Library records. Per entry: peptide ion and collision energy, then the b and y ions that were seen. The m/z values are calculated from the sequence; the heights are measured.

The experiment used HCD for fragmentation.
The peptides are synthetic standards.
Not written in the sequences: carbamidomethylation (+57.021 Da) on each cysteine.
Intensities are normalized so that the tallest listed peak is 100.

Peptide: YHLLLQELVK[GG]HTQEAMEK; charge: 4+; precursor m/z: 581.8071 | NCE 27
147.113	18	y1
301.130	30	b2
320.694	7	b5++
384.724	13	b6++
407.196	3	y3
414.214	22	b3
449.245	15	b7++
476.582	18	y11+++
478.233	10	y4
487.224	8	y8++
505.787	6	b8++
519.596	7	y12+++
527.298	52	b4
555.321	4	b9++
562.282	8	y13+++
607.276	5	y5
608.293	54	y9++
637.672	5	y15+++
640.382	61	b5
657.827	100	y10++
675.366	18	y16+++
714.369	90	y11++
721.053	10	y17+++
768.440	27	b6
778.891	99	y12++
836.382	8	y7
842.920	14	y13++
897.483	31	b7
899.462	14	y14++
973.441	12	y8
1010.567	7	b8

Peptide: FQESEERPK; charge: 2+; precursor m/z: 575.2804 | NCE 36
244.166	8	y2
276.134	34	b2
373.196	3	y6++
400.267	10	y3
405.177	5	b3
501.746	3	y8++
502.228	5	b8++
529.309	22	y4
658.352	11	y5
745.384	52	y6
874.427	100	y7
906.395	3	b7
1002.485	7	y8

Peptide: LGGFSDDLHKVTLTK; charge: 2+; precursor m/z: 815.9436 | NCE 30
147.113	48	y1
171.113	22	b2
228.134	55	b3
248.160	94	y2
361.245	37	y3
375.203	14	b4
462.235	6	b5
462.292	74	y4
527.816	5	y9++
561.361	39	y5
577.262	17	b6
585.330	10	y10++
628.846	40	y11++
635.825	21	b12++
689.456	53	y6
692.289	8	b7
692.367	5	b13++
702.380	36	y12++
730.891	60	y13++
742.891	23	b14++
759.402	100	y14++
805.373	5	b8
826.515	52	y7
939.599	26	y8
942.432	41	b9
1054.625	31	y9
1070.526	31	b10
1256.684	47	y11
1270.643	21	b12
1383.727	15	b13
1484.774	9	b14

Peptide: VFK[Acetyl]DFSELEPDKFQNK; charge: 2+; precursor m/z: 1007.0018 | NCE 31
147.113	7	y1
247.144	7	b2
261.156	19	y2
389.214	11	y3
417.250	30	b3
532.277	27	b4
536.283	17	y4
664.378	32	y5
679.345	5	b5
876.457	100	y7
883.933	20	y14++
957.468	12	y15++
1005.500	26	y8
1118.584	28	y9
1247.627	26	y10
1334.659	29	y11
1481.727	12	y12
1596.754	21	y13

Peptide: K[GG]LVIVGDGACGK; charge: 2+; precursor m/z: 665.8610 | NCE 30
147.113	5	y1
204.134	7	y2
356.229	29	b2
364.165	19	y3
435.202	4	y4
455.298	60	b3
492.223	27	y5
568.382	21	b4
607.250	7	y6
664.272	70	y7
667.450	15	b5
724.472	2	b6
763.340	68	y8
839.499	2	b7
876.424	87	y9
967.557	1	b9
975.493	100	y10
1088.577	16	y11
1127.588	1	b10

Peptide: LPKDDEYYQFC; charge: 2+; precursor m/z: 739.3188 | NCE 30
179.048	100	y1
211.144	5	b2
326.117	84	y2
339.239	3	b3
431.203	1	b7++
454.175	5	y3
454.266	2	b4
512.735	3	b8++
569.293	5	b5
576.764	4	b9++
617.239	2	y4
650.298	2	b10++
682.777	2	y10++
698.336	8	b6
861.399	25	b7
1024.462	21	b8
1152.521	26	b9
1267.494	1	y9
1299.589	6	b10
1364.546	2	y10

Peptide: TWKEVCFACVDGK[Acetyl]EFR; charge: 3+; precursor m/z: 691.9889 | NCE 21
175.119	4	y1
288.134	14	b2
397.196	14	y6++
446.730	14	y7++
451.230	8	y3
476.223	18	b7++
511.742	26	b8++
526.745	43	y8++
562.264	8	y9++
591.757	37	b9++
641.291	18	b10++
644.340	6	b5
678.357	47	y5
698.805	27	b11++
715.813	8	y11++
793.384	100	y6
804.371	18	b6
892.452	58	y7
893.916	28	y14++
951.439	8	b7
1022.476	23	b8
1052.483	72	y8
1123.520	9	y9
1182.507	7	b9